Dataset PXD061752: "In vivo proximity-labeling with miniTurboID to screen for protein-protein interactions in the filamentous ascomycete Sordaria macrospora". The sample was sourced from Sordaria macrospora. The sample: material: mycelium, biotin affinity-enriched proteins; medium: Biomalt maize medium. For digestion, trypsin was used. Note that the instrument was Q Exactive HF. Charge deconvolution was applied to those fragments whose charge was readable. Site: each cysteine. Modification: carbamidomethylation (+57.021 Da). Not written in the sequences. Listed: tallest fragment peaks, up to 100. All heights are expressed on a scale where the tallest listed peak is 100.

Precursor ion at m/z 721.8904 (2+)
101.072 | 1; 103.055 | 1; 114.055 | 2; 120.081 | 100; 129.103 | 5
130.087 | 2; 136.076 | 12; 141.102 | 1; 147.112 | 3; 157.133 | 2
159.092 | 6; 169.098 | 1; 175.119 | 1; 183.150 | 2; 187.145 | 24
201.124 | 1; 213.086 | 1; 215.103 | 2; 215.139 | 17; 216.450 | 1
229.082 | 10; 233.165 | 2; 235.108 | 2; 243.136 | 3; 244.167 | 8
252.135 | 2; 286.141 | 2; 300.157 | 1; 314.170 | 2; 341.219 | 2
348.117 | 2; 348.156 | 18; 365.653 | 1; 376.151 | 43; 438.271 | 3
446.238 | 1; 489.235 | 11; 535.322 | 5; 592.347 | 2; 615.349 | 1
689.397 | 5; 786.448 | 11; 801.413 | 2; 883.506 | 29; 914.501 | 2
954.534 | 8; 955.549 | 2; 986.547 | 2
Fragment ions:
147.112	y1
244.167	y2
341.219	y3
438.271	y4
535.322	y5
592.347	y6
689.397	y7
786.448	y8
883.506	y9
954.534	y10
114.055	b1
229.082	b2
376.151	b3
489.235	b4
129.103	y1-H2O
130.087	y1-NH3
348.156	a3
141.102	AP-CO internal
169.098	AP internal
252.135	PPG internal
446.238	PPPGP internal
120.081	imm F
Top candidate: (ac)-ADFIAPPPGPPPPK
Assignment confidence: 99%
Other contenders: none
Modified residues: acetylation on the N-terminus | Calculated mass: 1441.7606 Da | Bonds covered: 13 of 13 | From protein: WW domain-containing protein (SMACR_02378, A0A8S8ZMV2) | Location: 2-15 | Organism: Sordaria macrospora | Order taken from the database: none